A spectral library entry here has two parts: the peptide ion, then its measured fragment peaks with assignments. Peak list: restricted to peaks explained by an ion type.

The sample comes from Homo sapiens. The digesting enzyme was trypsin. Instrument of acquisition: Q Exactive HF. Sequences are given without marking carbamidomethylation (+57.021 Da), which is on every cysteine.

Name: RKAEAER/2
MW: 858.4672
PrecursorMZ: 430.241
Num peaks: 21
102.056 37 imm E
112.087 152 imm R-NH3
157.108 157 y1-H2O
158.092 120 y1-NH3
175.119 791 y1
201.086 43 internal-AE
268.175 57 b2-NH3
343.675 29 y6-NH3++
352.192 32 y6++
375.199 193 y3
421.234 28 parent-H2O++
421.728 999 parent-NH3++
457.291 28 a4
468.256 42 b4-NH3
485.283 120 b4
556.318 40 b5
575.278 228 y5
657.368 180 a6
668.334 120 b6-NH3
685.364 264 b6
703.375 339 y6
Probability correct: 0.99

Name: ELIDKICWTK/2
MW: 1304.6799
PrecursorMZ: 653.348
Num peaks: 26
102.055 45 a1
129.102 415 y1-H2O
130.086 168 y1-NH3
147.113 284 y1
159.091 140 imm W
215.139 999 a2
225.123 155 b2-H2O
229.119 46 internal-ID
230.149 52 y2-H2O
243.134 516 b2
244.129 147 internal-DK
248.161 242 y2
274.121 101 internal-IC
347.115 82 internal-CW
418.226 118 y6++
434.239 200 y3
475.742 178 y7++
532.284 181 y8++
588.826 51 y9++
594.269 444 y4
644.344 244 parent-H2O++
694.410 110 b6-H2O
707.356 340 y5
835.450 255 y6
950.476 611 y7
1063.562 269 y8
Probability correct: 0.99